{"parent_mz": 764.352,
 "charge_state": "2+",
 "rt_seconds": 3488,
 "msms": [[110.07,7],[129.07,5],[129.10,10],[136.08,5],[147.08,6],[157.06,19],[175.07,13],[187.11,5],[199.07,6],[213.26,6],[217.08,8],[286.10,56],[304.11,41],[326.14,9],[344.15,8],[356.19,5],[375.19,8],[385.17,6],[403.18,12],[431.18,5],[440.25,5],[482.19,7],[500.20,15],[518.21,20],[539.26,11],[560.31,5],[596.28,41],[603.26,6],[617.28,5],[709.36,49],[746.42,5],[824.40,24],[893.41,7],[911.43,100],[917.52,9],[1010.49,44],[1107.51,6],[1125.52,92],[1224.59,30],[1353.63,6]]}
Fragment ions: 539.26 is y4, 596.28 is y5 +G, 709.36 is y6 +L, 824.40 is y7 +D, 911.43 is y8 +S, 1010.49 is y9 +V, 1125.52 is y10 +D, 1224.59 is y11 +V, 1353.63 is y12 +E, 175.07 is b2 +SS, 304.11 is b3 +E, 403.18 is b4 +V, 518.21 is b5 +D, 617.28 is b6 +V, 893.41 is y8-H2O, 1107.51 is y10-H2O, 157.06 is b2-H2O, 286.10 is b3-H2O, 385.17 is b4-H2O, 500.20 is b5-H2O, 147.08 is a2, 375.19 is a4, 187.11 is int VS, 199.07 is int SE-H2O, 217.08 is int SE, 326.14 is int EVD-H2O, 344.15 is int EVD, 431.18 is int SEVD, 136.08 is immonium Y
Potential peptides: {"SSEVDVSDLGSRNY": "confident, 99%"}
Explained intensity: 90%
Precursor neutral mass: 1526.689 Da
Order taken from the database: S11-Y14

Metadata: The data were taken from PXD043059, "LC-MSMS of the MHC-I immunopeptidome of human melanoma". In terms of species, the sample is from Homo sapiens. Recorded for this sample: extract: MHC class I immunoprecipitated peptides. Protease treatment was omitted before the peptides were measured. Spectra were acquired on orbitrap.